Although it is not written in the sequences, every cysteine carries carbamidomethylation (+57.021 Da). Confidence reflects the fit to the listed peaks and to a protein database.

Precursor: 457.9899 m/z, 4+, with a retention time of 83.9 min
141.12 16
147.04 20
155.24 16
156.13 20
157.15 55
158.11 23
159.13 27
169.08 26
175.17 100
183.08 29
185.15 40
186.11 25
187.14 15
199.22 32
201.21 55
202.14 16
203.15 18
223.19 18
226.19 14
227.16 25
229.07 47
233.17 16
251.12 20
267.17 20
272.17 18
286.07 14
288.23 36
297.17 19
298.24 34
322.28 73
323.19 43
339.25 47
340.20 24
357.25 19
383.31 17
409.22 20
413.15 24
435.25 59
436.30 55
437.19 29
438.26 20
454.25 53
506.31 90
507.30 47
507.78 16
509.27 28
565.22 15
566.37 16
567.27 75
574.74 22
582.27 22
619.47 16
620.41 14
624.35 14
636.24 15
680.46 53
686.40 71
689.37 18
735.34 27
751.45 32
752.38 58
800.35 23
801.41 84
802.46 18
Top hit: SPTPAQVMAEHLLAAHR
Match probability: 0.99
Chemical formula: C79H129N25O23S | Calculated mass: 1827.9414 Da | Cleavages seen: 9 of 16 | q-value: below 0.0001 | Protein: UMP-CMP kinase (AB1Y20_009247, A0AB34K0W9) | Location: 32-48 | Observed mass: 1827.930 Da | Order not fixed by the main ion series: S1-P2, P4-Q6, A9-E10, L13-H16
Annotation:
  157.15 a(2) or y(1)-H2O
  175.17 y(1)
  185.15 b(2)
  286.07 b(3)
  383.31 y(3) or b(4)
  409.22 y(7)^2+
  454.25 y(4) or b(5)
  509.27 y(9)^2+
  567.27 y(5)
  574.74 y(10)^2+
  582.27 b(6)
  624.35 y(11)^2+
  680.46 y(6)

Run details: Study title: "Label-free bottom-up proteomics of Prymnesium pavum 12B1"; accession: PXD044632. Organism(s): Prymnesium parvum. Conditions of this sample: strain: 12B1; material: lyophilized cell pellet; extract: tryptic peptides (urea/SDS lysate). Proteolysis was carried out with trypsin. Instrument: Orbitrap Fusion, HCD. Fragment masses are of low resolution, good to about 0.5 m/z.